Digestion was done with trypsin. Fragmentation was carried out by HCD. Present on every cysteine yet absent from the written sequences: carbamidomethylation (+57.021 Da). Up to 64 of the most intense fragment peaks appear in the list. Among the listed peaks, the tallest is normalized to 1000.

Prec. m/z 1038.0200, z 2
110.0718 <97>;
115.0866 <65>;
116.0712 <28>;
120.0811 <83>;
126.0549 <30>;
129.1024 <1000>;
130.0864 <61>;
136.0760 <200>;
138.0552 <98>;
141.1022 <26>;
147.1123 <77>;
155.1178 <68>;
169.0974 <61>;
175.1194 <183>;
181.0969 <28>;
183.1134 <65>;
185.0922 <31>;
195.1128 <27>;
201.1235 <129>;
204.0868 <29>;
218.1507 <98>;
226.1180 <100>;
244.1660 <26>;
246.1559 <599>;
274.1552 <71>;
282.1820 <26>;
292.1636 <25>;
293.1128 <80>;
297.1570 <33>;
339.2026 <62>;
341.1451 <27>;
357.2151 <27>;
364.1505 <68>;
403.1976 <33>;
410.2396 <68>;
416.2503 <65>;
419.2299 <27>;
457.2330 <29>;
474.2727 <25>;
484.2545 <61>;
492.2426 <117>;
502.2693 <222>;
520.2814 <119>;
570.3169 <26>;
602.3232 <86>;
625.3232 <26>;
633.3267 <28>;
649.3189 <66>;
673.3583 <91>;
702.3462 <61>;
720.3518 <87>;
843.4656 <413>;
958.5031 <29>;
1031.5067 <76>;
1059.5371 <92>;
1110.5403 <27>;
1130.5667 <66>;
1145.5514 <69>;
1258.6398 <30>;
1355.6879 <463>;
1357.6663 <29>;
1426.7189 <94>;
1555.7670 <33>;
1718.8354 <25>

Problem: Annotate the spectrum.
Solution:
y1 +R	175.1194
y2 +A	246.1559
y4 +LD	474.2727
y6 +GA	602.3232
y7 +A	673.3583
y9 +GL	843.4656
y10 +D	958.5031
y11 +T	1059.5371
y12 +A	1130.5667
y13 +Q	1258.6398
y14 +P	1355.6879
y15 +A	1426.7189
y16 +E	1555.7670
y17 +Y	1718.8354
b3 +EVK	357.2151
b4 +Y	520.2814
b5 +E	649.3189
b6 +A	720.3518
y4-17	457.2330
b3-18	339.2026
b4-18	502.2693
b6-18	702.3462
a2	201.1235
int. AP-28	141.1022
int. AP	169.0974
int. PQ	226.1180
int. KY	292.1636
int. YE	293.1128
int. APQ	297.1570
int. YEA	364.1505
int. KYEA	492.2426
imm Y	136.0760

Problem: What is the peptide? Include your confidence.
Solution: EVKYEAPQATDGLAGALDAR (99%)